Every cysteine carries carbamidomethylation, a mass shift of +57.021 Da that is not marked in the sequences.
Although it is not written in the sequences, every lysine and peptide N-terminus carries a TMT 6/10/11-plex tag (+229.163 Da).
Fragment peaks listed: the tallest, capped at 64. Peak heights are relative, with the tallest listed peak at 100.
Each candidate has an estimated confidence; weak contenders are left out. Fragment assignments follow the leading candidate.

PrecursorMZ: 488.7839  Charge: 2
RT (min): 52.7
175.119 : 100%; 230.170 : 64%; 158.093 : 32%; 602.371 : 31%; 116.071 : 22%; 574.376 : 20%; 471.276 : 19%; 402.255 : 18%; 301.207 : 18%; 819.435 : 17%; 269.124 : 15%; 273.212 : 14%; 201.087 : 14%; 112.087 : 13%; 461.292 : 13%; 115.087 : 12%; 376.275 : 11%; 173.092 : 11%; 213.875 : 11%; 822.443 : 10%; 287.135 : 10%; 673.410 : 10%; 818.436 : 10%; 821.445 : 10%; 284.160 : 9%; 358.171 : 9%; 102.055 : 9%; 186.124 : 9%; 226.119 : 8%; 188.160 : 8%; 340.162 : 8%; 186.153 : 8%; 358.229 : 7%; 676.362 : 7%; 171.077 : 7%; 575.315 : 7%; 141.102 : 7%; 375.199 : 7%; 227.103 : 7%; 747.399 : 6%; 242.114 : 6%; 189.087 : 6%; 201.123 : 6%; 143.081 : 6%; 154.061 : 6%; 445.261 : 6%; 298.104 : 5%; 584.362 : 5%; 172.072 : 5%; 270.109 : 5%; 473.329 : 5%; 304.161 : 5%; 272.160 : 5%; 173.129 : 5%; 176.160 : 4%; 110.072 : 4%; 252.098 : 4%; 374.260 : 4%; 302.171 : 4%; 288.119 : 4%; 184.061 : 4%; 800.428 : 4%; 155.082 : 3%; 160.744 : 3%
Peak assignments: 102.055 [immonium E]; 112.087 [immonium R-17]; 158.093 [y1-17]; 171.077 [internal TS-18]; 173.092 [internal AE-28]; 173.129 [internal SI-28]; 175.119 [y1]; 189.087 [internal TS]; 201.087 [internal AE]; 201.123 [internal SI]; 230.170 [whole tag]; 272.160 [internal SIA]; 273.212 [a1]; 284.160 [internal TSI-18]; 287.135 [y2-17]; 301.207 [b1]; 302.171 [internal TSI]; 304.161 [y2]; 358.171 [y3-17]; 374.260 [a2]; 375.199 [y3]; 402.255 [b2]; 461.292 [a3]; 471.276 [b3-18]; 574.376 [a4]; 575.315 [y5]; 584.362 [b4-18]; 602.371 [b4]; 673.410 [b5]; 676.362 [y6]
Match: ATSIAER
Conf.: good, 95%
Modified residues: only the fixed ones; Chemical formula: C38[13C]4H74N11[15N]O14; Backbone bonds with an ion: 5 of 6; Protein: Putative hydroxypyruvate isomerase (Gip, P36951); Measured neutral mass: 975.553 Da

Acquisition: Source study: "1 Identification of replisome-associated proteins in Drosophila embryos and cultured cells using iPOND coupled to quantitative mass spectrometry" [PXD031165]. The sample material stems from Drosophila melanogaster. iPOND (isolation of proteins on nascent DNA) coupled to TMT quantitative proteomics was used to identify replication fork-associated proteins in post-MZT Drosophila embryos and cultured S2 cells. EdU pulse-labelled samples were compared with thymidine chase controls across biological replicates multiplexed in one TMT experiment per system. The peptides result from digestion with trypsin. Fragmentation type: HCD.